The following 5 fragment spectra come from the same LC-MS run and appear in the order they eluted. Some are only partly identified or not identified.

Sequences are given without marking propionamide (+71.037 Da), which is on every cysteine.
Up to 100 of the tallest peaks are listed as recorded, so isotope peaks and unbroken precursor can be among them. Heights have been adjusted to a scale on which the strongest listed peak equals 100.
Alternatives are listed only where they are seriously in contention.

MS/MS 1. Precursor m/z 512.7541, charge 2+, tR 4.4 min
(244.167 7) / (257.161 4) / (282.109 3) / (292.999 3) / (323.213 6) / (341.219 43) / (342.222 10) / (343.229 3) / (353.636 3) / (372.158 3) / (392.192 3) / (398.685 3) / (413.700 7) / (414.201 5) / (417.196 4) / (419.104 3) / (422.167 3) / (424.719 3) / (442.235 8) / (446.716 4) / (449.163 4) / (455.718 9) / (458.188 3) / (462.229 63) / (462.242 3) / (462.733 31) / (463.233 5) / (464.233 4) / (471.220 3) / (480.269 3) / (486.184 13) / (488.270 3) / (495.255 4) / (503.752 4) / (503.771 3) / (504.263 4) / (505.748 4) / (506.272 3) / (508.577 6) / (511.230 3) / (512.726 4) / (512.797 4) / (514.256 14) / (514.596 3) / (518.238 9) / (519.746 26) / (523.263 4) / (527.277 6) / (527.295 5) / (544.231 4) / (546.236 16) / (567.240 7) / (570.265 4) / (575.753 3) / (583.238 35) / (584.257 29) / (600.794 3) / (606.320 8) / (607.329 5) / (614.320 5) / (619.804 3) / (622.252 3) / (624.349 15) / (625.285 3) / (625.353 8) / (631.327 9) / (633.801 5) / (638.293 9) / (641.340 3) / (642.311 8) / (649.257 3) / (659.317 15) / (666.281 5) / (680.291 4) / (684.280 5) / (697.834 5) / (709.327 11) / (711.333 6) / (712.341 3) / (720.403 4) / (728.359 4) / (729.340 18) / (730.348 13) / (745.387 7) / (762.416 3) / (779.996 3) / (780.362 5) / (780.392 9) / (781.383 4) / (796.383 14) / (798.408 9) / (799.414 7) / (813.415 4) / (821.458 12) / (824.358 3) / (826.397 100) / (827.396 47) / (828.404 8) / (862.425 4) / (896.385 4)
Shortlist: {"TPPSS[Formyl]GEPPK": "fair", "TPPS[Formyl]SGEPPK": "speculative"}
The site of the modification is ambiguous.
Fragment assignments for the leading candidate: 244.167 [y2]; 341.219 [y3]; 342.222 [y3+i]; 343.229 [y3+2i]; 413.700 [y8²⁺]; 414.201 [y8²⁺+i]; 462.229 [y9²⁺]; 462.733 [y9²⁺+i]; 463.233 [y9²⁺+2i]; 486.184 [int. PSS[Formyl]GE]; 503.752 [precursor-H2O²⁺]; 527.277 [y5]; 583.238 [int. PPSS[Formyl]GE]; 625.285 [y6-NH3]; 642.311 [y6]; 666.281 [b7-H2O]; 684.280 [b7]; 711.333 [y7-H2O]; 712.341 [y7-H2O+i]; 729.340 [y7]; 730.348 [y7+i]; 826.397 [y8]; 827.396 [y8+i]; 828.404 [y8+2i]

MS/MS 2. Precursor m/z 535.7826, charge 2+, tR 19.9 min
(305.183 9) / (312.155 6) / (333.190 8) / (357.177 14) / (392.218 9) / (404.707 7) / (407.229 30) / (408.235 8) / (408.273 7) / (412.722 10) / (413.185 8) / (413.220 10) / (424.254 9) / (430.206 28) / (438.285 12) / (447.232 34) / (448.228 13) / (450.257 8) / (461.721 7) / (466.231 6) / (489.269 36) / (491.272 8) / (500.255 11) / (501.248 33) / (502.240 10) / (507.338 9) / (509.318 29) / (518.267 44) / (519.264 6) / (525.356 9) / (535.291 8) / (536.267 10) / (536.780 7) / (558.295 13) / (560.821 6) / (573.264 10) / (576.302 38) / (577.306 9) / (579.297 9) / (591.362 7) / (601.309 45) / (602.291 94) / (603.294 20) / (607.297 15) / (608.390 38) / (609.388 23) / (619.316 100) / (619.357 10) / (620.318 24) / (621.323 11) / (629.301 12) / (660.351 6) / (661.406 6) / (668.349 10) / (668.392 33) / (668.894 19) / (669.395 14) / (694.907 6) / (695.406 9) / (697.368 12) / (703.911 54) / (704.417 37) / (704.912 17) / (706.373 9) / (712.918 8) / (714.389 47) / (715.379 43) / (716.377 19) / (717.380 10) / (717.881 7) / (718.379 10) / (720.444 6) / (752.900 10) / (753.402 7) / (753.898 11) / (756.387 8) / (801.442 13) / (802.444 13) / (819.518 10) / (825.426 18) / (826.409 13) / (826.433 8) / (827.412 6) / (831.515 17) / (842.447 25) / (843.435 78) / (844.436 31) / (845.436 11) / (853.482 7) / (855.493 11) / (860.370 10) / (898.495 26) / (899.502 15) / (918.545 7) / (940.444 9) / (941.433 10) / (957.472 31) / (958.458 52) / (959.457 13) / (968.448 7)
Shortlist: {"LDQLT[Dehydrated]ANSAR": "good"}
Mass error: -0.9 ppm; Share of listed intensity explained: 21%; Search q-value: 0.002
Fragment assignments: 333.190 [y3]; 357.177 [b3]; 412.722 [y8-H2O²⁺]; 413.220 [y8-NH3²⁺]; 430.206 [y4-NH3]; 447.232 [y4]; 500.255 [y5-H2O]; 501.248 [y5-NH3]; 518.267 [y5]; 601.309 [y6]; 697.368 [y7-NH3]; 714.389 [y7]; 825.426 [b8]; 826.433 [b8+i]; 842.447 [y8]; 940.444 [y9-NH3]; 957.472 [y9]

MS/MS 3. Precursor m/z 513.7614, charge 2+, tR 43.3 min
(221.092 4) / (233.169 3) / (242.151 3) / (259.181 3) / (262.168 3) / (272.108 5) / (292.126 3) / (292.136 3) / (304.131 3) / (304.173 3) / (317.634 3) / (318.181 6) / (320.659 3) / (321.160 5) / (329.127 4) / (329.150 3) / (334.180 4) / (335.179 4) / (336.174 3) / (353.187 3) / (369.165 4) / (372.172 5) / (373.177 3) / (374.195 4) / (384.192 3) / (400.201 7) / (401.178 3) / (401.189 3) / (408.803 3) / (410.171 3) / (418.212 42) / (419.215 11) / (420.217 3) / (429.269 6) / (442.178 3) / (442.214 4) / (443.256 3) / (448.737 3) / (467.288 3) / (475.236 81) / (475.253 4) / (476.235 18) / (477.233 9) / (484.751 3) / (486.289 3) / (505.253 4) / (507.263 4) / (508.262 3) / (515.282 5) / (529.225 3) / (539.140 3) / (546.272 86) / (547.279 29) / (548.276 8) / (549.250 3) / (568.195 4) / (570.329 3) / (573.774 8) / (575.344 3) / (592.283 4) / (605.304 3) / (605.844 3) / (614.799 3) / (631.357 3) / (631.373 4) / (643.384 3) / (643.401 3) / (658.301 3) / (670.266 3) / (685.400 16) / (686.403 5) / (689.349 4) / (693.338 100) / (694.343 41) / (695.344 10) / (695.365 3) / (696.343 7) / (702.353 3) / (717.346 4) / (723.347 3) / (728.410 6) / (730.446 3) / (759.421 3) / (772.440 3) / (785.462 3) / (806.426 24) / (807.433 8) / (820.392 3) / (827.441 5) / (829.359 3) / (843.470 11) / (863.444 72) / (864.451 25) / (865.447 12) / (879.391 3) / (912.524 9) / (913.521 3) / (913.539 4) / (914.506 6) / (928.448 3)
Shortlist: {"YGLFAGPCK": "firm"}
Mass error: +7.6 ppm; Share of listed intensity explained: 68%; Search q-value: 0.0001; Cleavage: one end was not made by the enzyme
Fragment assignments: 221.092 [b2]; 272.108 [int. PC]; 304.131 [y2-NH3]; 318.181 [int. GLF]; 321.160 [y2]; 329.127 [int. GPC]; 334.180 [b3]; 400.201 [y3-H2O]; 401.189 [y3-NH3]; 418.212 [y3]; 419.215 [y3+i]; 420.217 [y3+2i]; 475.236 [y4]; 476.235 [y4+i]; 546.272 [y5]; 547.279 [y5+i]; 693.338 [y6]; 694.343 [y6+i]; 695.344 [y6+2i]; 696.343 [y6+3i]; 806.426 [y7]; 807.433 [y7+i]; 863.444 [y8]; 864.451 [y8+i]; 865.447 [y8+2i]

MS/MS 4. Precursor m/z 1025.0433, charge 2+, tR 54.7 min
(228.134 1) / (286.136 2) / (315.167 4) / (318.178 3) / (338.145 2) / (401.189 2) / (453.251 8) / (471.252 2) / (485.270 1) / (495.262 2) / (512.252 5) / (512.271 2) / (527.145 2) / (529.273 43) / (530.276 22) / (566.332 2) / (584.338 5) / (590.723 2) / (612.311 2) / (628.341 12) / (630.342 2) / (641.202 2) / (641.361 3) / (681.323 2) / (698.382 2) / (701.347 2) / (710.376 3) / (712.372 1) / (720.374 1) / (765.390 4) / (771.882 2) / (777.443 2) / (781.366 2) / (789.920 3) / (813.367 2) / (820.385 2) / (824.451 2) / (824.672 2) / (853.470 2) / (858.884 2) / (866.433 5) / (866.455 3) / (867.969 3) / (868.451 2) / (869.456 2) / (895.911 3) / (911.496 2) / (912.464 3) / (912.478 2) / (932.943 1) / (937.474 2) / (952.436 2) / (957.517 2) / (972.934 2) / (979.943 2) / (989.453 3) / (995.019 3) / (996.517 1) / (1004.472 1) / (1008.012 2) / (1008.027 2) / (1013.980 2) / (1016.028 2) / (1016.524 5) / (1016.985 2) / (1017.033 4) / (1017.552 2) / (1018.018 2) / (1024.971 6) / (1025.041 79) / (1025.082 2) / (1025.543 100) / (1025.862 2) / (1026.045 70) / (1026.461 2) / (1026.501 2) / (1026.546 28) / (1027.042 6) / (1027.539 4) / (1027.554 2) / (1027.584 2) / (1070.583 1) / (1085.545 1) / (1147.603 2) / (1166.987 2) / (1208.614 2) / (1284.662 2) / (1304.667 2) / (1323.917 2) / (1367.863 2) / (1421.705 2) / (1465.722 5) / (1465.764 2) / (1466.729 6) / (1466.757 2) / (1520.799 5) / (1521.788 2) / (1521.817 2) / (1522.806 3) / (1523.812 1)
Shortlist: {"VQSK[Formyl]IGSLDNITHVPGGGNK": "good"}
Mass error: +3.4 ppm; Share of listed intensity explained: 75%; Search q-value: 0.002
Fragment assignments: 228.134 [b2]; 315.167 [b3]; 318.178 [y3]; 453.251 [b4-H2O]; 471.252 [b4]; 485.270 [int. QSK[Formyl]I]; 512.252 [y6-NH3]; 529.273 [y6]; 530.276 [y6+i]; 566.332 [b5-H2O]; 584.338 [b5]; 628.341 [y7]; 641.361 [b6]; 710.376 [b7-H2O]; 765.390 [y8]; 789.920 [y16²⁺]; 824.451 [b8-NH3]; 866.455 [y9]; 867.969 [y17²⁺]; 1016.028 [precursor-H2O²⁺]; 1016.524 [precursor-NH3²⁺]; 1017.033 [precursor-NH3²⁺+i]; 1025.041 [precursor²⁺]; 1025.543 [precursor²⁺+i]; 1026.045 [precursor²⁺+2i]; 1026.546 [precursor²⁺+3i]; 1208.614 [y12]; 1284.662 [b12]; 1304.667 [y13-NH3]; 1465.722 [y15]; 1466.729 [y15+i]; 1520.799 [b14]

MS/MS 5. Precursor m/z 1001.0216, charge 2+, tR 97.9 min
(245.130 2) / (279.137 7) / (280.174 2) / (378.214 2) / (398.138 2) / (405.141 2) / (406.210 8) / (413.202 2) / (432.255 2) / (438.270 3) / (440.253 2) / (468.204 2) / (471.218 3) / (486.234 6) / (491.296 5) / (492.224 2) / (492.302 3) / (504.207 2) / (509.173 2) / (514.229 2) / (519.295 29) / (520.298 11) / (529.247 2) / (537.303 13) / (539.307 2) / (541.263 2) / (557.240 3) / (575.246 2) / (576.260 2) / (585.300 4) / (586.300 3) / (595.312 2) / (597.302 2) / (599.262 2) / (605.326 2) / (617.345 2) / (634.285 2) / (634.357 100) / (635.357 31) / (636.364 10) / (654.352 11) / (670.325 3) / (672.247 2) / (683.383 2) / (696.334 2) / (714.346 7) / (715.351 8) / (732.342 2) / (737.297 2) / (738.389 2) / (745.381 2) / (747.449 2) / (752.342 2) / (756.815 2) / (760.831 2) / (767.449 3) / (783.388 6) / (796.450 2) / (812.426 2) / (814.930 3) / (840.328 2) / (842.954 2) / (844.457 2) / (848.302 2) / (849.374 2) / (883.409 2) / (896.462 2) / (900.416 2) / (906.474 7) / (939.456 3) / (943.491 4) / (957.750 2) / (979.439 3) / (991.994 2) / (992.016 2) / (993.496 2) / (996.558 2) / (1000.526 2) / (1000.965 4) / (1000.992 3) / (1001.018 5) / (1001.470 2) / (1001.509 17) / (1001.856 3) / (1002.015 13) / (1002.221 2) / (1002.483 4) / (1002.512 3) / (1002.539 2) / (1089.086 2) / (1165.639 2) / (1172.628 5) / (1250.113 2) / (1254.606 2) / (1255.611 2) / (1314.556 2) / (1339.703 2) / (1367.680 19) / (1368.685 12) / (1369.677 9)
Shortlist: {"EIWGVEPSDLQIPPPNIP": "good"}
Mass error: +1.6 ppm; Share of listed intensity explained: 57%; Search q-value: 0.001; Cleavage: one end was not made by the enzyme
Fragment assignments: 406.210 [int. PPPN]; 413.202 [int. VEPS]; 440.253 [y4]; 486.234 [b4]; 519.295 [int. PPPNI]; 520.298 [int. PPPNI+i]; 537.303 [y5]; 541.263 [int. PSDLQ]; 585.300 [b5]; 586.300 [b5+i]; 634.357 [y6]; 635.357 [y6+i]; 636.364 [y6+2i]; 696.334 [b6-H2O]; 714.346 [b6]; 747.449 [y7]; 992.016 [precursor-H2O²⁺]; 1001.018 [precursor²⁺]; 1172.628 [y11-H2O]; 1254.606 [b11]; 1255.611 [b11+i]; 1367.680 [b12]; 1368.685 [b12+i]; 1369.677 [b12+2i]

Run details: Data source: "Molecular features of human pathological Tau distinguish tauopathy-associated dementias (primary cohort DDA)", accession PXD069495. This sample is of Homo sapiens origin. The sample: material: cerebral cortex; clinical group: Alzheimer disease; extract: sarkosyl-insoluble fraction. The protein sample was treated with trypsin for digestion. Acquisition instrument: timsTOF Pro.